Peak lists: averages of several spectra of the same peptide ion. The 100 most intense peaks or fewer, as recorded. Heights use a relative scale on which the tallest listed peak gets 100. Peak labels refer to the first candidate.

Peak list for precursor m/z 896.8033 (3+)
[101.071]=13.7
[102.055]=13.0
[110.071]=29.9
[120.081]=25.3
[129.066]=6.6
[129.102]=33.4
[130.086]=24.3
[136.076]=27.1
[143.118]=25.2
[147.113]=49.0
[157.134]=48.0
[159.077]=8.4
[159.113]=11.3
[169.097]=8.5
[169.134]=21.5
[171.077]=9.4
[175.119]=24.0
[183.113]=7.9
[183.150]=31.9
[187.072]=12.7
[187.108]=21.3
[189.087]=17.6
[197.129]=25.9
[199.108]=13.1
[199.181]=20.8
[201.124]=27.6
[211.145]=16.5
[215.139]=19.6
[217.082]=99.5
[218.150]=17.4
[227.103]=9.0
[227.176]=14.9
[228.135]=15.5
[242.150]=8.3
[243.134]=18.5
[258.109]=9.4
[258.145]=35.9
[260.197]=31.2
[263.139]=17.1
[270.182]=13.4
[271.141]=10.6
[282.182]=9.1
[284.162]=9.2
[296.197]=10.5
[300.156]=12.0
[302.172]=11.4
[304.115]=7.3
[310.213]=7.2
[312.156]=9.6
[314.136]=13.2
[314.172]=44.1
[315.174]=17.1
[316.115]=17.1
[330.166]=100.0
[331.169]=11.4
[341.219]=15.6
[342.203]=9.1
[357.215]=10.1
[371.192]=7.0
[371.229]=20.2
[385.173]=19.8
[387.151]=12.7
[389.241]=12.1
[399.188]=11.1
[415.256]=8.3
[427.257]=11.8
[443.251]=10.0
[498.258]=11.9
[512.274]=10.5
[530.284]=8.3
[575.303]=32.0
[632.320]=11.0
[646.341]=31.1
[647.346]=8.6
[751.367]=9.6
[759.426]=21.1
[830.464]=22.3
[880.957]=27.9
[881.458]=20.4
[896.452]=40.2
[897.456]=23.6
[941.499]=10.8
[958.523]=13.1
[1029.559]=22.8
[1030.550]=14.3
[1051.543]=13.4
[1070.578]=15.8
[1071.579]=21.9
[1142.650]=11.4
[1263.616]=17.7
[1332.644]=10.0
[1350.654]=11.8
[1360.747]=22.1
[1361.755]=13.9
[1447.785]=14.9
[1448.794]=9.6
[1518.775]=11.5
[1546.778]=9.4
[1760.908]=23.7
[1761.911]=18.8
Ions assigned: 330.166 [b3]; 217.082 [b2]; 147.113 [y1]; 258.145 [int. SVA]; 129.102 [y1-H2O]; 575.303 [y5]; 260.197 [y2]; 646.341 [y6]; 880.957 [y17++]; 201.124 [int. IS]; 197.129 [int. PV]; 130.086 [y1-NH3]; 1760.908 [y17]; 1029.559 [y10]; 830.464 [y8]; 169.134 [int. PV-CO]; 187.108 [int. SV]; 759.426 [y7]; 199.181 [int. LI-CO]; 881.458 [y17++ isotope]; 371.229 [y3-H2O]; 215.139 [int. EI-CO]; 1761.911 [y17 isotope]; 243.134 [int. EI]; 1263.616 [b12]; 189.087 [a2]; 316.115 [int. GEE]; 227.176 [int. LI]; 1030.550 [y10 isotope]; 101.071 [immonium Q]; 270.182 [int. VAV]; 958.523 [y9]; 199.108 [int. PT]; 102.055 [immonium E]; 387.151 [int. AGEE]; 187.072 [int. GE]; 389.241 [y3]; 300.156 [int. AVE]; 1350.654 [b13]; 1142.650 [y11]; 331.169 [b3 isotope]; 302.172 [a3]; 159.113 [int. SV-CO]; 941.499 [y9-NH3]; 271.141 [int. AQA]; 512.274 [b5-H2O]; 357.215 [int. SVAV]; 443.251 [b4]; 1332.644 [b13-H2O]; 312.156 [b3-H2O]; 258.109 [int. AGE]; 284.162 [int. SPV]; 342.203 [int. DLI]; 227.103 [int. EP]; 647.346 [y6 isotope]; 169.097 [int. SV-H2O]; 159.077 [int. GE-CO]; 415.256 [a4]; 242.150 [int. LAG]; 530.284 [b5]; 183.113 [int. IS-H2O]; 310.213 [int. PVI]; 371.192 [int. LAGE]; 129.066 [int. AG]
Best candidate: TDLISVAVEPTDSPVIAQALAGEEIK with a sodium ion in place of a proton (+21.982 Da) (unlocalised)
Probability correct: 99%
Protein: Cysteine synthase A (cysK, P0ABK5); Residues: 196-221

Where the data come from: In terms of species, the sample is from Escherichia coli. Which fragmentation method? HCD.